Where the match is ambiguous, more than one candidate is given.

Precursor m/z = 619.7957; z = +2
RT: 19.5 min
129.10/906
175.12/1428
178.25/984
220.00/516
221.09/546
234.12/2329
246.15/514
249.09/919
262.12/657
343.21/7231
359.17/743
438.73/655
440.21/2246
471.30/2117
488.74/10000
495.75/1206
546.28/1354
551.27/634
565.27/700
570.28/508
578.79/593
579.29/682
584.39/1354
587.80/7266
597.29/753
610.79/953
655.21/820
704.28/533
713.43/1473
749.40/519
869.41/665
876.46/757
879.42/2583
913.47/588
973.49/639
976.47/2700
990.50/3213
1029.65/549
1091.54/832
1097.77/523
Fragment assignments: 587.80 is p-CH4SO²⁺, 343.21 is y3, 990.50 is y8, 471.30 is y4, 713.43 is y6, 175.12 is y1, 546.28 is y9²⁺, 584.39 is y5, 495.75 is y8²⁺, 610.79 is p-H2O²⁺, 249.09 is b2, 1091.54 is y9, 655.21 is b5, 876.46 is y7, 438.73 is y7²⁺, 221.09 is a2, 246.15 is y2
Match: M(+15.99)TNM(+31.99)ELKPAR (probable)
Mass error: -2.1 ppm | Matched intensity: 51% | Backbone bonds with an ion: 9 of 9

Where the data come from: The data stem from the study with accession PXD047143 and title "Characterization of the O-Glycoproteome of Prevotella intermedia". The material is from Prevotella intermedia ATCC 25611 = DSM 20706. Sample conditions: strain: ATCC 25611. Enzymatic digestion was performed using trypsin. The mass spectrometer was Orbitrap Fusion Lumos.